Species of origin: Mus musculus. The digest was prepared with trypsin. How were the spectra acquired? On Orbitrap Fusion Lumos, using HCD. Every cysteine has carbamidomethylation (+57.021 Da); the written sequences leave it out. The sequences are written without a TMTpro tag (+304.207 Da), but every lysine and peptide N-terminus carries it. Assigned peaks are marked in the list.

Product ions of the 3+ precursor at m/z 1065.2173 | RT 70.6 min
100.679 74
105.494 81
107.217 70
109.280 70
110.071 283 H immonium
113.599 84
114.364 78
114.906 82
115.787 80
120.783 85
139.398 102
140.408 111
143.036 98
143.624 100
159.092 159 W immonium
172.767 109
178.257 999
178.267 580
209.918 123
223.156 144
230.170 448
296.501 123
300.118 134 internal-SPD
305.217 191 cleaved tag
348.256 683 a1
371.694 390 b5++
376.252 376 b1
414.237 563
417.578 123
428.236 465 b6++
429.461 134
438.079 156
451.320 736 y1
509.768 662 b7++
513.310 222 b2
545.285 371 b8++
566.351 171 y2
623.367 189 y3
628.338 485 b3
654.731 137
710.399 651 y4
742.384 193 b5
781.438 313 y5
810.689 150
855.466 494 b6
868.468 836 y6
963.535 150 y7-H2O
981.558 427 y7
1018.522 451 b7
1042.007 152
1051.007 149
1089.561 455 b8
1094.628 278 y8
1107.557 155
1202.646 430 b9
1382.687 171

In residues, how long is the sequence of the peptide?
Number of residues: 25.

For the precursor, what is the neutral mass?
It comes to 3192.630 Da, via (m/z − 1.00728) × 3.

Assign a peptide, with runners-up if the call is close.
AHDGGIYAISWSPDSTHLLSASGDK
Conf.: 0.99

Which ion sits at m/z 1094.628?
The peak at m/z 1094.628 comes from y8, that is, the last 8 residues (LLSASGDK), charge 1+.

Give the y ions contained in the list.
y1, y2, y3, y4, y5, y6, y7 and y8.